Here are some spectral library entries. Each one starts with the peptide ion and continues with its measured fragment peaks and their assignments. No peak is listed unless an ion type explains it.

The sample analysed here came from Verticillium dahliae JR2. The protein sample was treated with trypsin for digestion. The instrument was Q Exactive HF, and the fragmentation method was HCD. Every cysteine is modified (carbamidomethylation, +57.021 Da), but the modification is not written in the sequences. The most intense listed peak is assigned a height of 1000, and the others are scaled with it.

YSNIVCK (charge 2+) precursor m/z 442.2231
72.082; 138 imm. V
84.082; 10 imm. K-NH3
86.097; 46 imm. L/I
87.056; 44 imm. N
129.103; 58 y1-H2O
130.087; 14 y1-NH3
133.044; 10 imm. C(cam)
136.076; 1000 imm. Y
147.113; 52 y1
200.139; 50 int. NI-CO
202.083; 61 int. SN
223.108; 195 a2
228.134; 58 int. NI
233.092; 11 b2-H2O
251.103; 63 b2
260.107; 42 int. VC
289.133; 33 y2-H2O
290.116; 15 y2-NH3
307.144; 296 y2
315.167; 99 int. SNI
327.205; 14 int. NIV
347.131; 11 b3-H2O
365.145; 35 b3
406.212; 180 y3
433.219; 12 prec-H2O²⁺
519.295; 36 y4
633.341; 64 y5
720.370; 88 y6
Probability correct: 99%

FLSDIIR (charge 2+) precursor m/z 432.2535
86.097; 424 imm. L/I
120.081; 1000 imm. F
158.092; 13 y1-NH3
175.119; 155 y1
201.123; 19 int. LS
233.165; 590 a2
261.161; 84 b2
271.176; 66 y2-NH3
288.203; 38 y2
316.151; 82 int. LSD
384.261; 11 y3-NH3
401.288; 255 y3
429.237; 13 int. LSDI
516.316; 56 y4
585.332; 11 y5-H2O
603.347; 676 y5
716.432; 127 y6
Probability correct: 99%

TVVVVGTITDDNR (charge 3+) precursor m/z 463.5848
158.093; 35 y1-NH3
171.149; 318 int. VV-CO
173.129; 1000 a2
175.120; 250 y1
199.144; 264 int. VV
201.124; 408 b2
272.138; 32 y2-NH3
289.162; 602 y2
298.211; 41 int. VVV
300.192; 247 b3
387.167; 33 y3-NH3
399.259; 122 b4
404.185; 204 y3
519.216; 327 y4
620.265; 747 y5
733.346; 99 y6
873.406; 82 y8-H2O
891.417; 49 y8
972.471; 141 y9-H2O
990.483; 135 y9
Probability correct: 99%

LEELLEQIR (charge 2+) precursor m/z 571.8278
84.045; 55 imm. E-H2O
86.097; 806 imm. L/I
101.072; 19 imm. Q
102.056; 106 imm. E
158.092; 29 y1-NH3
175.119; 207 y1
199.181; 21 int. LL-CO
215.139; 989 a2
225.122; 17 b2-H2O
227.175; 30 int. LL
231.098; 25 int. EE-CO
240.099; 16 int. EQ-H2O
241.082; 47 int. EE-H2O
243.134; 890 b2
258.109; 46 int. EQ
259.092; 97 int. EE
271.176; 51 y2-NH3
288.201; 82 y2
329.698; 28 y5²⁺
338.208; 20 int. ELL-H2O
354.166; 72 b3-H2O
356.218; 20 int. ELL
371.193; 30 int. LEQ
372.177; 360 b3
399.234; 19 y3-NH3
416.263; 234 y3
457.265; 30 a4
467.250; 24 b4-H2O
485.261; 71 b4
527.293; 31 y4-H2O
528.281; 23 y4-NH3
545.305; 593 y4
641.366; 17 y5-NH3
658.389; 804 y5
771.474; 518 y6
882.504; 90 y7-H2O
883.494; 25 y7-NH3
900.517; 1000 y7
1011.540; 31 y8-H2O
1029.559; 196 y8
Probability correct: 99%